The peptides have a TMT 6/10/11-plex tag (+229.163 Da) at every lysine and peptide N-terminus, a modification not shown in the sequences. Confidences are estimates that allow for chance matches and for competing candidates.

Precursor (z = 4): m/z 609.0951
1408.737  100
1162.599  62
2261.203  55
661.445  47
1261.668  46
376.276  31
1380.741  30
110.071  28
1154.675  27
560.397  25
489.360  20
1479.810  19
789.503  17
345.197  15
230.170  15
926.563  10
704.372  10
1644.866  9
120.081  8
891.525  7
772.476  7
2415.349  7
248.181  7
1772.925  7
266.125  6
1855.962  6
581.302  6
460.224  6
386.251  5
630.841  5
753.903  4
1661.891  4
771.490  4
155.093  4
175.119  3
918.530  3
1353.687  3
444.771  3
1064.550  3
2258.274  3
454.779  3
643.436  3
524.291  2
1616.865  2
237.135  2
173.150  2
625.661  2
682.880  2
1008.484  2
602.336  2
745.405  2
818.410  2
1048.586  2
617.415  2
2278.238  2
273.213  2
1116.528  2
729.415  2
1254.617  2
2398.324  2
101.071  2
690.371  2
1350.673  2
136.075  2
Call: N(+0.98)DTKEDVFVHQTAIK
Certainty: high
Modified residues: deamidation on N1
Calculated monoisotopic mass: 2432.3520 Da
Mass error: -0.3 ppm
Share of listed intensity explained: 73%
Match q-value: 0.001
Residues the ladder does not order: T3-K4
Peak assignments:
101.071 Q immonium
110.071 H immonium
120.081 F immonium
230.170 tag ion
237.135 internal VH
266.125 internal HQ
345.197 b_1
376.276 y_1
386.251 y_5-H2O^2
454.779 y_6-H2O^2
460.224 b_2
489.360 y_2
524.291 b_5^2
560.397 y_3
602.336 internal KED
643.436 y_4-H2O
661.445 y_4
745.405 b_9-H2O^2
771.490 y_5-H2O
772.476 y_5-NH3
789.503 y_5
918.530 b_4
926.563 y_6
1162.599 b_6
1261.668 b_7
1380.741 a_8
1408.737 b_8
1616.865 a_10
1644.866 b_10
1772.925 b_11
1855.962 b_12-H2O

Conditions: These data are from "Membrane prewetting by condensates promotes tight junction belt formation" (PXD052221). Source species: Canis lupus familiaris. Digestion protease: trypsin. The measurements were made on Orbitrap Fusion Lumos.